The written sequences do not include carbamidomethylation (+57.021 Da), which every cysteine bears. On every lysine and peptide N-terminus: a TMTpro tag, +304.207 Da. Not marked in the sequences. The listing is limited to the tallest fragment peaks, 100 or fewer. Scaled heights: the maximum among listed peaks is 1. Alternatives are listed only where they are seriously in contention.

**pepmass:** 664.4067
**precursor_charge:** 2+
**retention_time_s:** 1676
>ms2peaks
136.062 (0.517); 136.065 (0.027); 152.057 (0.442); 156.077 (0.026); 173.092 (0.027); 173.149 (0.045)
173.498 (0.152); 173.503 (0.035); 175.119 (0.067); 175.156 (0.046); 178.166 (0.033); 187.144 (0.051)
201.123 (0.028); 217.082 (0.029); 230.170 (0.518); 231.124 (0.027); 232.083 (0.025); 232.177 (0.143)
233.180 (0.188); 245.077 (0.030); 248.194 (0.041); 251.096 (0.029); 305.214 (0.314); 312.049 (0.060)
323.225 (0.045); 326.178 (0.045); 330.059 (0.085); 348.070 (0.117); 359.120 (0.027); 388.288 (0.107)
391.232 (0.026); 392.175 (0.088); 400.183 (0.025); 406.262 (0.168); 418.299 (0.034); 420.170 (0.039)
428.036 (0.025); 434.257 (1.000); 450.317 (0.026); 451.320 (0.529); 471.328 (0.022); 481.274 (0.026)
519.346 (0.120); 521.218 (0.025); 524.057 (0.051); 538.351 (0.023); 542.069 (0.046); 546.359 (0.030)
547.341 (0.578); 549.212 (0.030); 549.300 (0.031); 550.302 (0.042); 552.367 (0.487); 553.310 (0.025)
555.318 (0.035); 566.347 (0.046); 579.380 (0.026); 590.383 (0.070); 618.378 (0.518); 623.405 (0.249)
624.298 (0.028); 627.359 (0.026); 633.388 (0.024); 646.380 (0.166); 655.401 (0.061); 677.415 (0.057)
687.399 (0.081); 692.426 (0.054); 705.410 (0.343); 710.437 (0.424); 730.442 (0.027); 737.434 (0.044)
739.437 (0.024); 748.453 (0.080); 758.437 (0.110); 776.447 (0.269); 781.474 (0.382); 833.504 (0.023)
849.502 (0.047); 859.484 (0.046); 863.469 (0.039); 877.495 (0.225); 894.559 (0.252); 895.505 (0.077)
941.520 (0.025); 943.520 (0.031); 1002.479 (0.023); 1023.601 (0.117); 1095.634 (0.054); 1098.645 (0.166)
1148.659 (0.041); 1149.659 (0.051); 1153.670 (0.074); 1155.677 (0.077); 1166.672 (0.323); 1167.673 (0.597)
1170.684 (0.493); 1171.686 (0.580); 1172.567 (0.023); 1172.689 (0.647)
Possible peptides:
1) ELASATK | firm
Intensity explained: 46%; Backbone bonds with an ion: 6 of 6; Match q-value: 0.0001; Residues whose order the peaks leave open: none
Fragment assignments:
434.257 b_1
547.341 b_2
451.320 y_1
618.378 b_3
552.367 y_2
710.437 y_4
781.474 y_5
705.410 b_4
305.214 tag ion
776.447 b_5
894.559 y_6
623.405 y_3
877.495 b_6
406.262 a_1
519.346 a_2
758.437 b_5-H2O
687.399 b_4-H2O
748.453 a_5
590.383 a_3
655.401 p-H2O++
677.415 a_4
692.426 y_4-H2O
849.502 a_6
859.484 b_6-H2O
173.092 int(AT)

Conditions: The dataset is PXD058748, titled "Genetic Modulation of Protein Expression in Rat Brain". Material from Rattus norvegicus was analysed. Conditions of this sample: material: whole brain. Enzymatic digestion was performed using trypsin. Note that the data were acquired on Orbitrap Fusion with HCD fragmentation.